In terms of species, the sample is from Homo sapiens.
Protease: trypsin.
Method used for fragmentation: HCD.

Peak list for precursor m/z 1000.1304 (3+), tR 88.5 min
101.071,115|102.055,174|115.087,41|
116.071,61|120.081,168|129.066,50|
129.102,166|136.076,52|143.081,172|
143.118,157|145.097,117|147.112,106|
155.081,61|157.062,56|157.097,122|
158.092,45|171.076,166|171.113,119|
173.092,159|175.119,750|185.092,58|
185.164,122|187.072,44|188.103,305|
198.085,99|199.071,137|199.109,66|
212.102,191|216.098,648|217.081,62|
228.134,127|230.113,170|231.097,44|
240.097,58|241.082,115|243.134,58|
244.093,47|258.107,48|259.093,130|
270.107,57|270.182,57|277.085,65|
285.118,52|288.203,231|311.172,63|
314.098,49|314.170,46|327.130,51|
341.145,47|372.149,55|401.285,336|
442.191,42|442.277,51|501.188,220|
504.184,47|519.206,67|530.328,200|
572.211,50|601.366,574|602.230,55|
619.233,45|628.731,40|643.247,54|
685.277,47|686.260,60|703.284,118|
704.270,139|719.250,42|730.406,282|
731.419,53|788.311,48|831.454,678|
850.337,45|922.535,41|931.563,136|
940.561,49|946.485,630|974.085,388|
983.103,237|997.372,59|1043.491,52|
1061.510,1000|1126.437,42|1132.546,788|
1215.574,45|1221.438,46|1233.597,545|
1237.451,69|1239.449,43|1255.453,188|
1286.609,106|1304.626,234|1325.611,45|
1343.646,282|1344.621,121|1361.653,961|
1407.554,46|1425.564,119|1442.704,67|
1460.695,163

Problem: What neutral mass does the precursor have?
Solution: 2997.369 Da, from (m/z − 1.00728) × 3.

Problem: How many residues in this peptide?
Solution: 28 residues long.

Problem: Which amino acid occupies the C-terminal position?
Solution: The residue is arginine (R).

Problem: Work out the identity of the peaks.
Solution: 175.119 [y1] | 288.203 [y2] | 401.285 [y3] | 530.328 [y4] | 601.366 [y5] | 730.406 [y6] | 831.454 [y7] | 946.485 [y8] | 1061.510 [y9] | 1132.546 [y10] | 1233.597 [y11] | 1304.626 [y12] | 1361.653 [y13] | 216.098 [b2] | 519.206 [b5] | 997.372 [b9] | 1255.453 [b11] | 1425.564 [b13] | 158.092 [y1-NH3] | 1043.491 [y9-H2O] | 1215.574 [y11-H2O] | 1286.609 [y12-H2O] | 1343.646 [y13-H2O] | 1344.621 [y13-NH3] | 1442.704 [y14-H2O] | 198.085 [b2-H2O] | 199.071 [b2-NH3] | 285.118 [b3-H2O] | 372.149 [b4-H2O] | 501.188 [b5-H2O] | 703.284 [b7-H2O] | 704.270 [b7-NH3] | 1237.451 [b11-H2O] | 1407.554 [b13-H2O] | 188.103 [a2] | 101.071 [internal GA-CO] | 129.066 [internal GA] | 129.102 [internal VG-CO] | 143.118 [internal LG-CO] | 145.097 [internal AT-CO] | 155.081 [internal AT-H2O] | 157.097 [internal VG] | 171.113 [internal LG] | 173.092 [internal AT] | 187.072 [internal AD] | 212.102 [internal GAT-H2O] | 217.081 [internal SE] | 228.134 [internal VGA] | 230.113 [internal GAT] | 231.097 [internal ET] | 241.082 [internal EE-H2O] | 243.134 [internal EL] | 259.093 [internal EE] | 270.182 [internal GLV] | 277.085 [internal M(+15.99)E] | 314.170 [internal AEL] | 102.055 [Imm-E]

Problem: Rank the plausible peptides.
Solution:
  NTSSETTM(+15.99)EEELGLVGATADDTEAELIR | 0.99

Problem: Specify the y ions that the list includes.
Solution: y1, y2, y3, y4, y5, y6, y7, y8, y9, y10, y11, y12 and y13.

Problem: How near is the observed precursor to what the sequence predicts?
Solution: Using the theoretical m/z of 1000.1276, one obtains an error of +2.8 ppm.

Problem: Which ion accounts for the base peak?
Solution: The peak at m/z 1061.510 is y9: the last 9 residues (DDTEAELIR), charge 1+.

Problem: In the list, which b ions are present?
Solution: b2, b5, b9, b11 and b13.